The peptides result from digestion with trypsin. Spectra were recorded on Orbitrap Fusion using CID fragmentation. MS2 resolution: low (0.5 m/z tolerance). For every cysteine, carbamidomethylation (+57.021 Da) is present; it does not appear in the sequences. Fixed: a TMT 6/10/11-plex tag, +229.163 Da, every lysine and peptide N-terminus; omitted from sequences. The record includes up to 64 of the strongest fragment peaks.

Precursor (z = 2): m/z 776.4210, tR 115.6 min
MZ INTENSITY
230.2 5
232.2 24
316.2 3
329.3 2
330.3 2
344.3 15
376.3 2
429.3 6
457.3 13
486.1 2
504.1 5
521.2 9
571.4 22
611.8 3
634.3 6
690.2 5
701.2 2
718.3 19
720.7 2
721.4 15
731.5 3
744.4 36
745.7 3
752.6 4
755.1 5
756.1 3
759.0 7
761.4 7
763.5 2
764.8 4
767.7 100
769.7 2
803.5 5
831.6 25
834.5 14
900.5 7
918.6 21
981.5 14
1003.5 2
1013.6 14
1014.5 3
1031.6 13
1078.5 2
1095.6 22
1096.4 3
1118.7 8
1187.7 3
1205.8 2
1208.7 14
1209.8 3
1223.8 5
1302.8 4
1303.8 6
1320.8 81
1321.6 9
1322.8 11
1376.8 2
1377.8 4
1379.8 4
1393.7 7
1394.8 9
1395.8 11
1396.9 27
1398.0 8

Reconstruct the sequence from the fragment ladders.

Taking the precursor at m/z 776.4210 with its charge of 2+, we get a neutral mass of 1550.827 Da.

y series, read from the C-terminus, beginning at water plus a proton (19.018):
y2 232.2: +213.2 = a gap (could be G + R, or N + V, in either order)
y ion 521.2: +289.0 = a gap (could be C(+57.02) + E, in either order)
y ion 634.3: +113.1 = L/I
y ion 721.4: +87.1 = S
y ion 834.5: +113.1 = L/I
y ion 981.5: +147.0 = F
y ion 1095.6: +114.1 = N
y ion 1208.7: +113.1 = L/I
From the end of the y ladder to the whole peptide (MH+): 343.1 = N with the terminal +229.16

b ions, from the N-terminus, starting at a proton (1.007):
b1 344.3: +343.3 = N with the terminal +229.16
b2 457.3: +113.0 = L/I
b3 571.4: +114.1 = N
b4 718.3: +146.9 = F
b5 831.6: +113.3 = L/I
b6 918.6: +87.0 = S
b7 1031.6: +113.0 = L/I
b8 1118.7: +87.1 = S
b9 1205.8: +87.1 = S
b10 1320.8: +115.0 = D
b11 1377.8: +57.0 = G
The last b ion falls 156.0 short of MH+ minus water, which corresponds to R

The peptide NLNFLSISSDGR is the match, with a theoretical mass of 1550.826 Da. The mass differences alone cannot distinguish L from I.

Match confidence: almost certain, 99%
Peak assignments:
232.2 → y2
521.2 → y5
634.3 → y6
721.4 → y7
834.5 → y8
981.5 → y9
1095.6 → y10
1208.7 → y11
344.3 → b1
457.3 → b2
571.4 → b3
718.3 → b4
831.6 → b5
918.6 → b6
1031.6 → b7
1118.7 → b8
1205.8 → b9
1320.8 → b10
1377.8 → b11
329.3 → y3-H2O
330.3 → y3-NH3
1078.5 → y10-NH3
900.5 → b6-H2O
1013.6 → b7-H2O
1187.7 → b9-H2O
1302.8 → b10-H2O
1303.8 → b10-NH3
316.2 → a1
429.3 → a2
803.5 → a5
767.7 → precursor-H2O 2+
1014.5 → b7-H2O 13C
1096.4 → y10 13C
1209.8 → y11 13C
1321.6 → b10 13C